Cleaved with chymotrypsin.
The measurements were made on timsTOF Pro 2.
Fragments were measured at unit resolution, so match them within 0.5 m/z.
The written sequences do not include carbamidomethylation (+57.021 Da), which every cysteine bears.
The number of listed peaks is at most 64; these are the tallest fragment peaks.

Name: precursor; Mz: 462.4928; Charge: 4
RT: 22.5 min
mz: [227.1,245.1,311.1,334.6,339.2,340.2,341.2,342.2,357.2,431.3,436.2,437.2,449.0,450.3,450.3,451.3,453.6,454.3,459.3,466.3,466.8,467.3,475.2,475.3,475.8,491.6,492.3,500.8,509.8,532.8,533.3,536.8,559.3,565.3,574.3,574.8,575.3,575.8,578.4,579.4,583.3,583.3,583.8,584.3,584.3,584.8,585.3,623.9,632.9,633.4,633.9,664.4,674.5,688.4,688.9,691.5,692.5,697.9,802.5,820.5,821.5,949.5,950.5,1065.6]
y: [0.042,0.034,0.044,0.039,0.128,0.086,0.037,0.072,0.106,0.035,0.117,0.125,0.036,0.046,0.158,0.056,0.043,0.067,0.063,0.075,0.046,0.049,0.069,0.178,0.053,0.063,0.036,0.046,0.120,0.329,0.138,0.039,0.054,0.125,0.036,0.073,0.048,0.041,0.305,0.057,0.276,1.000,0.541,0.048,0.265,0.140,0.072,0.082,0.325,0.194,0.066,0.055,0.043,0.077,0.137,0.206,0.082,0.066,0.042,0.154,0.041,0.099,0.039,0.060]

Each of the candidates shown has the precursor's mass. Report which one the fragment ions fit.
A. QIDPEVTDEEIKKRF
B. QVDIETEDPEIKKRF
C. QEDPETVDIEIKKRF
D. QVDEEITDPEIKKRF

Candidate A, QIDPEVTDEEIKKRF.

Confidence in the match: secure
What each peak is:
y8²⁺: 532.8
y10²⁺: 632.9
y4: 578.4
b5 or y9²⁺: 583.3
y5: 691.5
y7²⁺: 475.3
y3: 450.3
y6: 820.5
b3-H2O: 339.2
b4-NH3: 437.2
b5-H2O: 565.3
b4-H2O: 436.2
b3: 357.2
y7: 949.5
y5 isotope: 692.5
y10-H2O²⁺: 623.9
b4: 454.3
y4 isotope: 579.4
y3 isotope: 451.3
b6-H2O: 664.4
y5-NH3: 674.5
y6-H2O: 802.5
y6 isotope: 821.5
y7 isotope: 950.5